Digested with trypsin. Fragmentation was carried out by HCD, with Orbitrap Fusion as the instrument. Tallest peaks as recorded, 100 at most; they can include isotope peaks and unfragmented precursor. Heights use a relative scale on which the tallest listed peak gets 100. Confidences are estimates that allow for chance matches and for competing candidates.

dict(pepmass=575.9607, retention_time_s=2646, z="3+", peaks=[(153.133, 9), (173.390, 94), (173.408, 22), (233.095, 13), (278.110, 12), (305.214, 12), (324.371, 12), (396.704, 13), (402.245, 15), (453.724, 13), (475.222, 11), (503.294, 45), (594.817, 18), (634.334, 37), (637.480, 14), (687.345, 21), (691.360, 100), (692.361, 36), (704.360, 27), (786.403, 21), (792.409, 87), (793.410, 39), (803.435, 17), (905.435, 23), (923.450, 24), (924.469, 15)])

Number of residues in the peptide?
15 residues.

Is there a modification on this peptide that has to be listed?
No modifications to list.

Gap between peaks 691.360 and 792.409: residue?
gap=101.049; residue=threonine (T); residue mass=101.048

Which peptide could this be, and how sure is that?
YNELLAVMTGMTVQR, firm, 99%

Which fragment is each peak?
  691.360 y(6)
  792.409 y(7)
  503.294 y(4)
  793.410 y(7) isotope
  634.334 y(5)
  692.361 y(6) isotope
  704.360 b(6)
  923.450 y(8)
  905.435 y(8)-H2O
  786.403 b(7)-NH3
  687.345 b(6)-NH3
  594.817 y(11)-H2O++
  803.435 b(7)
  402.245 y(3)
  233.095 internal MT
  396.704 y(7)++
  278.110 b(2)